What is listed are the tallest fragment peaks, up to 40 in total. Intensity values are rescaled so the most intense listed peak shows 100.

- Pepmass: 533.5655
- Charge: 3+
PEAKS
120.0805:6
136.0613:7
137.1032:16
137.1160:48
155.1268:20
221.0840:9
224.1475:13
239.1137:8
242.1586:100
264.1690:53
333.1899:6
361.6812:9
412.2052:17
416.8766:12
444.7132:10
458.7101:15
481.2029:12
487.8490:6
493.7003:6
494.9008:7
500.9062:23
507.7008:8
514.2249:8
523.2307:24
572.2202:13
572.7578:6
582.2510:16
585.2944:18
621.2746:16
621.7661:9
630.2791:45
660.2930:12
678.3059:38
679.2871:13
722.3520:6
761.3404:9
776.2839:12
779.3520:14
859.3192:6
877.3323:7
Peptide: R(+10.01)PS(+79.97)TEDTHEVDSK(+8.01) (0.85); R(+10.01)PST(+79.97)EDTHEVDSK(+8.01) (0.10)
Localization is not certain.
Modified residues: a heavy SILAC label on R1, phosphorylation on S3 and a heavy SILAC label on K13
Calculated mass: 1597.6740 Da
Share of listed intensity explained: 75%
Bond coverage: 7 of 12
Protein: Transient receptor potential cation channel subfamily M member 7 (TRPM7, Q96QT4)
Protein's organism: Homo sapiens
Measured neutral mass: 1597.675 Da
Stretches of unproven order: R1-P2, S3-D6, V10-D11
Explained peaks for the leading candidate: 155.13 y1+; 242.16 y2+; 585.29 y5+; 722.35 y6+; 361.68 y6++; 412.21 y7++; 264.17 b2+; 776.28 b6+; 877.33 b7+; 507.70 b8++; 572.22 b9++; 137.12 y1-H2O+; 224.15 y2-H2O+; 333.19 b3-H3PO4+; 678.31 b6-H3PO4+; 779.35 b7-H3PO4+; 859.32 b7-H2O+; 458.71 b8-H3PO4++; 523.23 b9-H3PO4++; 630.28 b11-H3PO4++; 500.91 parent-H3PO4+++; 239.11 internal-TH; 481.20 internal-HEVD

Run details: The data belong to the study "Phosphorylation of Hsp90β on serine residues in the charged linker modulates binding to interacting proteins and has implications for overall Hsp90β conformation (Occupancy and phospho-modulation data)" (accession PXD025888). This sample is of Homo sapiens origin. Instrument: Orbitrap Fusion.